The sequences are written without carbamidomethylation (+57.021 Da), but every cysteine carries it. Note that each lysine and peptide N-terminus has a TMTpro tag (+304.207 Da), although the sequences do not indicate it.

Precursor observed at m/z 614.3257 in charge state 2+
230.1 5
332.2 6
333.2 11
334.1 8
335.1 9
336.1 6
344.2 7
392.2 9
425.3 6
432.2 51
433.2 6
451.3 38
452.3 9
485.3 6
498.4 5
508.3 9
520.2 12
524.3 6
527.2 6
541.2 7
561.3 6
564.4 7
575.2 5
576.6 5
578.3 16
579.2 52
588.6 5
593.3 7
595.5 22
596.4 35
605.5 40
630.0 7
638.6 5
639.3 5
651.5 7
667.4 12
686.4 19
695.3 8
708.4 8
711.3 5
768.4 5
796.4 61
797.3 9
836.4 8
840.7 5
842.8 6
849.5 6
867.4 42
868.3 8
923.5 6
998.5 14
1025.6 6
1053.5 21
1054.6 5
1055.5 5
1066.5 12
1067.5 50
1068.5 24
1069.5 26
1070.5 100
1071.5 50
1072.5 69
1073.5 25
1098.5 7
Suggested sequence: SQFEAWR (prob. 99%)
Modifications: only the fixed ones; Molecular formula: C50[13C]7H83N13[15N]2O15; Explained intensity: 31%; Cleavages seen: 6 of 6; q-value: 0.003; Species: Homo sapiens; Neutral mass: 1226.637 Da; Residues the ladder does not order: none
Peak identities: 344.2 -> y2-17, 392.2 -> b1, 432.2 -> y3, 433.2 -> y3 13C, 520.2 -> b2, 561.3 -> y4, 605.5 -> p-18^2, 639.3 -> a3, 667.4 -> b3, 708.4 -> y5, 768.4 -> a4, 796.4 -> b4, 797.3 -> b4 13C, 836.4 -> y6, 849.5 -> b5-18, 867.4 -> b5, 868.3 -> b5 13C, 1025.6 -> a6, 1053.5 -> b6, 1054.6 -> b6 13C

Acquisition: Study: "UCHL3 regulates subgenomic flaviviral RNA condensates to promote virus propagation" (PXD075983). This one is from Homo sapiens. The study asks which host proteins associate with Zika virus subgenomic flaviviral RNA (sfRNA) during infection. HEK293 cells expressing a BoxB-tagged sfRNA or a control RNA motif together with the BASU biotin ligase were infected with Zika virus or mock-infected, and biotinylated proteins were captured on streptavidin and quantified by isobaric-labelled LC-MS/MS. Experimental condition: strain: HEK293; material: streptavidin pulldown of cell lysate; extract: biotinylated proteins (BASU proximity labelling, streptavidin enrichment); mixed conditions: ZIKV sfRNA-BoxB or control RNA motif, Zika virus or mock infection. Peptides were produced with trypsin as the protease. Tandem mass spectra were obtained on Q Exactive HF by means of CID fragmentation. Fragments were measured at unit resolution, so match them within 0.5 m/z.